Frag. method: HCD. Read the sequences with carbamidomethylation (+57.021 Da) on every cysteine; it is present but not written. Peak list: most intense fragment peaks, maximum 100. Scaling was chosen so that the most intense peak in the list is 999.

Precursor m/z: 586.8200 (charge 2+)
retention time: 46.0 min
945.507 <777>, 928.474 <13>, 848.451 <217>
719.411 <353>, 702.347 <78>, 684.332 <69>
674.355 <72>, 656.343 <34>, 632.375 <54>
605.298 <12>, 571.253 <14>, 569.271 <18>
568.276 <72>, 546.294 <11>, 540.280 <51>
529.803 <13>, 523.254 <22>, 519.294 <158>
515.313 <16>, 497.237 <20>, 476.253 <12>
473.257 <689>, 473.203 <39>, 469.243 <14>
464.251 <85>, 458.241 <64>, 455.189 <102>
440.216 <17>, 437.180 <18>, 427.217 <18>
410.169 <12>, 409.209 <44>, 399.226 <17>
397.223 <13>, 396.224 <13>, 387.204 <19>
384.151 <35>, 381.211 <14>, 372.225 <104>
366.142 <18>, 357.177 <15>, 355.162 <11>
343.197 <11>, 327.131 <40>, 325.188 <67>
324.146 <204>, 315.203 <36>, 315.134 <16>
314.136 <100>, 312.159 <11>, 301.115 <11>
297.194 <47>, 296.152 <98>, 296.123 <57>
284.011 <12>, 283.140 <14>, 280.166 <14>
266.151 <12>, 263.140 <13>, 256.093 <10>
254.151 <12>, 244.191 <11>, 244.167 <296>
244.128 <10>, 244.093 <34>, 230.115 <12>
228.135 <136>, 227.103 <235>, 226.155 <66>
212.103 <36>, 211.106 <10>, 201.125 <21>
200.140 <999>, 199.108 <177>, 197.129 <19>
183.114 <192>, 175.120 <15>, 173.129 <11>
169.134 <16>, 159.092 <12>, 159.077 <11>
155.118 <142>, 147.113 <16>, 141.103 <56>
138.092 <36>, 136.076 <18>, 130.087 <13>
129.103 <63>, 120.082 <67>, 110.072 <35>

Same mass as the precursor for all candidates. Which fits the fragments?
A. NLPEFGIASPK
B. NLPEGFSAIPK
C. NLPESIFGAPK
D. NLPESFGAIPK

Candidate C: NLPESIFGAPK. In terms of matched b and y ions, the counts are 10 for A, 10 for B, 13 for C and 10 for D.

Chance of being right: 99%
Peak labels:
- y1, 147.113
- y2, 244.167
- y3, 315.203
- y4, 372.225
- y5, 519.294
- y6, 632.375
- y7, 719.411
- y8, 848.451
- y9, 945.507
- y9^2, 473.257
- y10^2, 529.803
- b2, 228.135
- b3, 325.188
- y1-H2O, 129.103
- y1-NH3, 130.087
- y2-H2O, 226.155
- y9-NH3, 928.474
- y9-H2O^2, 464.251
- b2-NH3, 211.106
- b5-H2O, 523.254
- a2, 200.140
- a3, 297.194
- int SI-CO, 173.129
- int SI-H2O, 183.114
- int PE-CO, 199.108
- int SI, 201.125
- int PE, 227.103
- int PES-H2O, 296.123
- int PES, 314.136
- int LPES, 427.217
- imm. F, 120.082